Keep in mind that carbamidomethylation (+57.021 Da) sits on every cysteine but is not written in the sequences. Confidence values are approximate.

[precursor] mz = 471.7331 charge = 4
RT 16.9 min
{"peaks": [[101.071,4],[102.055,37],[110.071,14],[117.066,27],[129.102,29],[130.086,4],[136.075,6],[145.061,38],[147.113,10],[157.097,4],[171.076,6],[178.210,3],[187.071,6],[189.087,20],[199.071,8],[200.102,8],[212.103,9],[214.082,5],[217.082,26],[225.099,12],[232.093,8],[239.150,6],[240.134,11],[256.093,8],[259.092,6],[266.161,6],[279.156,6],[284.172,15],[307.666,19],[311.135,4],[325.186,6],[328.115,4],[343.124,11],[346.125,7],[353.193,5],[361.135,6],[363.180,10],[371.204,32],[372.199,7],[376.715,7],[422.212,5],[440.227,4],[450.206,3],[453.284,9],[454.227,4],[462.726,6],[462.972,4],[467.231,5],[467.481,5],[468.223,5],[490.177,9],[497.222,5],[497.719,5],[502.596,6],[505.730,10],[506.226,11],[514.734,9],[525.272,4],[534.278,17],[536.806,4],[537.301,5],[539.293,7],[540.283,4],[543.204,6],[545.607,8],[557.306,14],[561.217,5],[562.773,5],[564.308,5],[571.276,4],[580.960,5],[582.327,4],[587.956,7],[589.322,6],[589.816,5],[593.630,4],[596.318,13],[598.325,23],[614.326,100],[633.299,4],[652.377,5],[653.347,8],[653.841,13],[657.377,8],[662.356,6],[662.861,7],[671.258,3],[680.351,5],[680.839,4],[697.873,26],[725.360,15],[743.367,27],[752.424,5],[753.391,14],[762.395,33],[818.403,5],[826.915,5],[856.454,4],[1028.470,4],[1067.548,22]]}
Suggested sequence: SGSEEAQKPNLEGSVSHK (prob. 0.99)
Mods: none | Molecular formula: C77H126N24O31 | Theoretical neutral mass: 1882.9021 Da | Error: +0.6 ppm | Measured neutral mass: 1882.903 Da | Peptide ends: one end was not made by the enzyme
Peak assignments: imm Q = 101.071, imm E = 102.055, imm H = 110.071, a2 = 117.066, y1-H2O = 129.102, y1-NH3 = 130.086, b2 = 145.061, y1 = 147.113, int(EG) = 187.071, int(SE-CO) = 189.087, int(SE-H2O) = 199.071, int(AQ) = 200.102, int(PN) = 212.103, b3-H2O = 214.082, int(SE) = 217.082, int(SH) = 225.099, b3 = 232.093, int(EE) = 259.092, y2-H2O = 266.161, y5^2 = 279.156, y2 = 284.172, y6^2 = 307.666, int(PNL) = 325.186, int(SEE-H2O) = 328.115, b4-H2O = 343.124, int(SEE) = 346.125, y3-H2O = 353.193, b4 = 361.135, y7-H2O^2 = 363.180, y3 = 371.204, int(KPNL) = 453.284, int(PNLE) = 454.227, prec-H2O^4 = 467.231, prec-NH3^4 = 467.481, b5 = 490.177, b10-H2O^2 = 505.730, b10-NH3^2 = 506.226, b10^2 = 514.734, y10-H2O^2 = 525.272, y10^2 = 534.278, y5-H2O = 539.293, y5-NH3 = 540.283, b6-H2O = 543.204, y5 = 557.306, b6 = 561.217, b11^2 = 571.276, y11-H2O^2 = 589.322, y11-NH3^2 = 589.816, y6-H2O = 596.318, y11^2 = 598.325, y6 = 614.326, y12-H2O^2 = 653.347, y12-NH3^2 = 653.841, y12^2 = 662.356, y12^2 isotope = 662.861, b7-H2O = 671.258, y13^2 = 697.873, y7-H2O = 725.360, y7 = 743.367, y14-H2O^2 = 753.391, y14^2 = 762.395, y15-NH3^2 = 818.403, y15^2 = 826.915, y8 = 856.454, b10 = 1028.470, y10 = 1067.548

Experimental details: Recorded for this sample: run type: standard; material: synthetic tryptic peptide pool. These are HCD spectra acquired on Orbitrap Fusion ETD. Material: synthetic peptides.